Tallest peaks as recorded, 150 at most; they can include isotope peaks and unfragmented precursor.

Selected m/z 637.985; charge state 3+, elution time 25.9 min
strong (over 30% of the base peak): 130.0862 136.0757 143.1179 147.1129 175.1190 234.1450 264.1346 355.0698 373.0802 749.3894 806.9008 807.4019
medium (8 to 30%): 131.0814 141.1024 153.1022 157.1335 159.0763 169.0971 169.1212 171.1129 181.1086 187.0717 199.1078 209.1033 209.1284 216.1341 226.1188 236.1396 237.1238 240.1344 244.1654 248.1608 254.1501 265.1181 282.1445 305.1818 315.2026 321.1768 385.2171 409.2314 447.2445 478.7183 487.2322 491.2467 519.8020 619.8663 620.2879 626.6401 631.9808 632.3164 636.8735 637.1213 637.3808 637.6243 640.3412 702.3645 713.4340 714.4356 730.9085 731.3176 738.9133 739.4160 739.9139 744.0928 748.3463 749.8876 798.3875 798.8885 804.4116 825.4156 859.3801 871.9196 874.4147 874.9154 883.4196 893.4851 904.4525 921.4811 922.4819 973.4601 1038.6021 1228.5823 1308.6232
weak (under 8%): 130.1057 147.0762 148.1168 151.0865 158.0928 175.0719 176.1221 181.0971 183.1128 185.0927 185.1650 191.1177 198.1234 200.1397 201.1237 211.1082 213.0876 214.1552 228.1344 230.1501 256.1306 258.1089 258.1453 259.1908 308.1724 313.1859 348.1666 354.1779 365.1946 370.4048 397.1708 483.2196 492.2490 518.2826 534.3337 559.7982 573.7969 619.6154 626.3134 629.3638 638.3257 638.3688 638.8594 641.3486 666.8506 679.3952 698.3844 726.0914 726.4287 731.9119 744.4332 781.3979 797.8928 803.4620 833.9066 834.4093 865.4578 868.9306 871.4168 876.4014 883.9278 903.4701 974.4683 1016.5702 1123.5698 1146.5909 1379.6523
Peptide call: (+42.01)-KEDLRPSAPQQEGEASK
Conf.: 99%
PTMs: acetylation on the N-terminus | Chemical formula: C79H130N24O31 | Calculated monoisotopic mass: 1910.9334 Da | Neutral mass: 1910.933 Da | Order not fixed by the main ion series: L4-R5, P6-A8, G13-E14
Ion assignments: y1 (147.1129) | y2 (234.1450) | y3 (305.1818) | y5 (491.2467) | y6 (620.2879) | y7 (748.3463) | y8 (876.4014) | y9 (973.4601) | y9^2 (487.2322) | y12 (1228.5823) | y14^2 (749.3894) | y15^2 (806.9008) | y16^2 (871.4168) | b1 (171.1129) | b16^2 (883.4196) | y1-NH3 (130.0862) | y2-H2O (216.1341) | y4-NH3^2 (209.1033) | y5-H2O^2 (237.1238) | y7-NH3 (731.3176) | y8-NH3 (859.3801) | y9-NH3^2 (478.7183) | y15-H2O^2 (797.8928) | y15-NH3^2 (798.3875) | b2-H2O (282.1445) | b3-H2O (397.1708) | b8-H2O (921.4811) | b10-H2O (1146.5909) | b10-H2O^2 (573.7969) | b16-H2O^2 (874.4147) | a1 (143.1179) | parent-H2O^3 (631.9808) | int(SA-CO) (131.0814) | int(AP-CO) (141.1024) | int(SA) (159.0763) | int(AP) (169.0971) | int(PS) (185.0927) | int(EG) (187.0717) | int(PQ-CO) (198.1234) | int(PQ) (226.1188) | int(PSA) (256.1306) | int(QE) (258.1089) | int(PQQ) (354.1779) | int(DLR) (385.2171) | int(PQQE) (483.2196) | y1 13C (148.1168) | y5 13C (492.2490) | parent-H2O^3 13C (632.3164) | y14^2 13C (749.8876) | y15-NH3^2 13C (798.8885) | y15^2 13C (807.4019) | y16^2 13C (871.9196) | b16-H2O^2 13C (874.9154) | b16^2 13C (883.9278) | b8-H2O 13C (922.4819) | y9 13C (974.4683)

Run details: Derived from Homo sapiens. Recorded for this sample: clinical group: histologically normal; time: fetal; material: ovary; extract: SDS-PAGE gel protein fractionation; method: gel fractionation, LTQ Orbitrap Velos; fraction: 23. The digesting enzyme was trypsin. Fragmented using HCD.